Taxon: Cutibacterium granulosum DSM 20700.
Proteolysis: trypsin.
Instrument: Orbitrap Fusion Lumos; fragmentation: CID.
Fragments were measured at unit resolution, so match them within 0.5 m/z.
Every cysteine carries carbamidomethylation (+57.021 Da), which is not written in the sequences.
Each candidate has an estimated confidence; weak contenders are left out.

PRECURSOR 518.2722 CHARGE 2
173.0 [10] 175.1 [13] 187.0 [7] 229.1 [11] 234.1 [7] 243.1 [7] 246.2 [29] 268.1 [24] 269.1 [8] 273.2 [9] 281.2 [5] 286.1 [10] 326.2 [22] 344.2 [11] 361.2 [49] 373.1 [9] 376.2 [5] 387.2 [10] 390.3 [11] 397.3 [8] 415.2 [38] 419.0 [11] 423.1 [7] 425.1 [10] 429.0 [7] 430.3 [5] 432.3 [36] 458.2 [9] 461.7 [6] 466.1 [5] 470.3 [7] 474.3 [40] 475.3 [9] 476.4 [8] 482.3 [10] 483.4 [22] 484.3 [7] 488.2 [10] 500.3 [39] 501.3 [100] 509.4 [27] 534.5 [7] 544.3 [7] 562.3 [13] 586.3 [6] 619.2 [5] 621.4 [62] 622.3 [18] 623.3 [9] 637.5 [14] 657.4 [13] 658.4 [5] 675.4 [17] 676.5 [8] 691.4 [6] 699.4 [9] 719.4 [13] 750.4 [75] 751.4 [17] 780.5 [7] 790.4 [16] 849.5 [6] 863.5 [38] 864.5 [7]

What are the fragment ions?
- 175.1: y1
- 246.2: y2
- 361.2: y3
- 474.3: y4
- 621.4: y5
- 750.4: y6
- 863.5: y7
- 432.3: y7++
- 173.0: b2
- 286.1: b3
- 415.2: b4
- 562.3: b5
- 675.4: b6
- 790.4: b7
- 344.2: y3-NH3
- 268.1: b3-H2O
- 397.3: b4-H2O
- 544.3: b5-H2O
- 657.4: b6-H2O
- 387.2: a4
- 509.4: p-H2O++
- 475.3: y4 isotope
- 622.3: y5 isotope
- 676.5: b6 isotope
- 751.4: y6 isotope
- 864.5: y7 isotope

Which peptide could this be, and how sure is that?
ATIEFIDAR
Chance of being right: 90%

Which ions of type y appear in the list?
y1, y2, y3, y4, y5, y6 and y7.

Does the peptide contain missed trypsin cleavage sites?
No missed cleavages.